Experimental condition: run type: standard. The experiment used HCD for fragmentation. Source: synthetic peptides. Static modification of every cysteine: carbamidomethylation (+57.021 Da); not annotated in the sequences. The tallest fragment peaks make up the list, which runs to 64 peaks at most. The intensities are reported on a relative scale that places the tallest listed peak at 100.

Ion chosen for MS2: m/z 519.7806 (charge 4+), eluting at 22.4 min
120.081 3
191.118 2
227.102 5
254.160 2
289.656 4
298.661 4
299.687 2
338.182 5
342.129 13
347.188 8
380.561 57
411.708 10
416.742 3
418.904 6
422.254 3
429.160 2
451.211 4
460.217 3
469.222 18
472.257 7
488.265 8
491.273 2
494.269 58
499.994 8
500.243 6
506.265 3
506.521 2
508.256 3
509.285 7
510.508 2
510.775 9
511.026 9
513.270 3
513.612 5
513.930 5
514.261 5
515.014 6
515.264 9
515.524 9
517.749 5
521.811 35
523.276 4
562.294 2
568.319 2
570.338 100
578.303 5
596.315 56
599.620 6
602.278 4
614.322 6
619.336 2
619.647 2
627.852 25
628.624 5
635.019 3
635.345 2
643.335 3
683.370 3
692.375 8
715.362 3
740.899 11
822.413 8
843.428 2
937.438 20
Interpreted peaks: 227.102 PE internal, 254.160 b2+, 289.656 b6-H2O++, 298.661 b6++, 299.687 y5++, 338.182 b7-H2O++, 342.129 PED internal, 347.188 b7++, 380.561 y10+++, 411.708 b8++, 416.742 y7++, 418.904 y11+++, 422.254 b4+, 429.160 SPED internal, 460.217 b9-H2O++, 469.222 b9++, 491.273 b5-H2O+, 494.269 y13+++, 509.285 b5+, 515.524 precursor-NH3++++, 517.749 b10++, 521.811 y9++, 523.276 y14+++, 568.319 a6+, 570.338 y10++, 578.303 b6-H2O+, 596.315 b6+, 619.336 y11-NH3++, 627.852 y11++, 683.370 y12-H2O++, 692.375 y12++, 740.899 y13++, 822.413 b8+, 937.438 b9+
ID: RPPASSPEDPPLPHPKTPR
Confidence: almost certain, 98%
Theoretical neutral mass: 2075.0912 Da; Mass error: +1.0 ppm; Cleavages seen: 10 of 18; Precursor neutral mass: 2075.093 Da